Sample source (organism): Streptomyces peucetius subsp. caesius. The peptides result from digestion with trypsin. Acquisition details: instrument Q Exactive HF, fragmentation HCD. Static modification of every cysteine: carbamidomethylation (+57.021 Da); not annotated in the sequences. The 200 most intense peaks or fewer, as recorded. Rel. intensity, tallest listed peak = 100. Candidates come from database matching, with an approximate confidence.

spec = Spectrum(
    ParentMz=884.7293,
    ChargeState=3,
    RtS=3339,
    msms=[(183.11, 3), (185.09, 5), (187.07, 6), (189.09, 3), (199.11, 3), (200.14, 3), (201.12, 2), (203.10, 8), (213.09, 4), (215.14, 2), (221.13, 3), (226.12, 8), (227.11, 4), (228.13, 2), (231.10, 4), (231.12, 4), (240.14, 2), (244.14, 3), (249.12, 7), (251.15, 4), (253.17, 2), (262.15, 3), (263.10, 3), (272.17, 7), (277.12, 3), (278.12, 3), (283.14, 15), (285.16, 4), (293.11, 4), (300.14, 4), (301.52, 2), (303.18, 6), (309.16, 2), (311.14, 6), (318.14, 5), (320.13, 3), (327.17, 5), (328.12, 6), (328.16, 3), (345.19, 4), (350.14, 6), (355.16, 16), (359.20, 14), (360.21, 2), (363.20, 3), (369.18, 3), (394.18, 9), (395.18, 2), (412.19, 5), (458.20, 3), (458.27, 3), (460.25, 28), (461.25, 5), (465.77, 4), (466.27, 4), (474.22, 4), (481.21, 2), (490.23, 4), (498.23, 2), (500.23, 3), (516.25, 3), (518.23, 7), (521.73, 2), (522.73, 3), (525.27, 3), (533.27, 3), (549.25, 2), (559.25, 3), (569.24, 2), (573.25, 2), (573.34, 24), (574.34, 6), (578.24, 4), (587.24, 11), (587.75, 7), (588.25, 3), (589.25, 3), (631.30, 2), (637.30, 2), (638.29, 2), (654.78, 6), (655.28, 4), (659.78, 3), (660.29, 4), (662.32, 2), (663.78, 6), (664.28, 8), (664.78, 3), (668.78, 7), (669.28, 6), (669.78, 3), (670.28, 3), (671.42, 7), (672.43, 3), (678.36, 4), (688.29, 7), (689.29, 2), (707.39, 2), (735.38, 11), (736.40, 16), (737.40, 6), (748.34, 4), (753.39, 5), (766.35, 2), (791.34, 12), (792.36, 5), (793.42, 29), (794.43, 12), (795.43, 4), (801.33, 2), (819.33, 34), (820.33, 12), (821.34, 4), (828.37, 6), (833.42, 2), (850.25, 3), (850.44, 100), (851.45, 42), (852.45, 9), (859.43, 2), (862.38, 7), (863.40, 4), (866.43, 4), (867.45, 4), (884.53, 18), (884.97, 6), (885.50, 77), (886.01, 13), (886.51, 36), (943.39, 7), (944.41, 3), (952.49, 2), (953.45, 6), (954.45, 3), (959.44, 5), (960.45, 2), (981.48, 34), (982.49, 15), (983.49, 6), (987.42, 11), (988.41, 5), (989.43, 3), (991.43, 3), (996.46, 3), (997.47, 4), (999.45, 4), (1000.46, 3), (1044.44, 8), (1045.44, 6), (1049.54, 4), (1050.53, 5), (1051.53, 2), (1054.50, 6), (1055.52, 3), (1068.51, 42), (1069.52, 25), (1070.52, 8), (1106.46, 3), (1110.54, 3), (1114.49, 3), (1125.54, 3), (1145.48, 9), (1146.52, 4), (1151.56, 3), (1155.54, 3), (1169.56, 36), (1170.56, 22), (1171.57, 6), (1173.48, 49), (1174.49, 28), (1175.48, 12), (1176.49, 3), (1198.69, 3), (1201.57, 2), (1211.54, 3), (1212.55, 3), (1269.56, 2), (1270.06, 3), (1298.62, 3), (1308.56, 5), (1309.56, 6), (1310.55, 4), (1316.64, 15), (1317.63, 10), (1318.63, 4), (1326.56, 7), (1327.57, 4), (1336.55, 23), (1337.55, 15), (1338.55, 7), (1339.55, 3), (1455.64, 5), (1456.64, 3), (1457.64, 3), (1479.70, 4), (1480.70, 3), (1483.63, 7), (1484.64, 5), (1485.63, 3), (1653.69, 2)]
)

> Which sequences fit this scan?
TEDGREMPAGEYFTSMGGYLTSRP - 0.99

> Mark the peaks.
187.07 int. GE, 189.09 int. TS, 203.10 a2, 213.09 b2-H2O, 215.14 int. LT, 221.13 int. FT-CO, 226.12 int. PAG, 231.10 b2, 244.14 int. SR, 249.12 int. FT, 272.17 y2, 278.12 int. GGY, 283.14 int. YF-CO, 293.11 int. EY, 300.14 int. MPA, 311.14 int. YF, 320.13 int. TSM, 328.12 b3-H2O, 345.19 int. TSR, 350.14 int. GEY, 355.16 int. PAGE, 359.20 y3, 360.21 y3 iso1, 394.18 int. YFT-H2O, 395.18 int. YFT-H2O iso1, 412.19 int. YFT, 458.27 int. LTSR, 460.25 y4, 461.25 y4 iso1, 518.23 int. PAGEY, 522.73 b10^2, 559.25 b5, 573.34 y5, 578.24 b11-H2O^2, 587.24 b11^2, 587.75 b11^2 iso1, 588.25 b11^2 iso2, 659.78 b12-H2O^2, 660.29 a6, 668.78 b12^2, 669.28 b12^2 iso1, 669.78 b12^2 iso2, 688.29 b6, 689.29 b6 iso1, 736.40 y6, 737.40 y6 iso1, 791.34 a7, 793.42 y7, 794.43 y7 iso1, 795.43 y7 iso2, 801.33 b7-H2O, 819.33 b7, 820.33 b7 iso1, 833.42 y8-NH3, 850.44 y8, 851.45 y8 iso1, 852.45 y8 iso2, 981.48 y9, 982.49 y9 iso1, 983.49 y9 iso2, 987.42 b9, 988.41 b9 iso1, 1044.44 b10, 1068.51 y10, 1069.52 y10 iso1, 1070.52 y10 iso2, 1145.48 a11, 1151.56 y11-H2O, 1169.56 y11, 1170.56 y11 iso1, 1171.57 y11 iso2, 1173.48 b11, 1174.49 b11 iso1, 1175.48 b11 iso2, 1176.49 b11 iso3, 1211.54 y22^2, 1298.62 y12-H2O, 1308.56 a12, 1309.56 a12 iso1, 1310.55 a12 iso2, 1316.64 y12, 1317.63 y12 iso1, 1318.63 y12 iso2, 1336.55 b12, 1337.55 b12 iso1, 1338.55 b12 iso2, 1339.55 b12 iso3, 1479.70 y13, 1480.70 y13 iso1, 1483.63 b13, 1653.69 b15-H2O

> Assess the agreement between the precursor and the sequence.
The theoretical m/z is 884.7283, which gives an error of +1.1 ppm.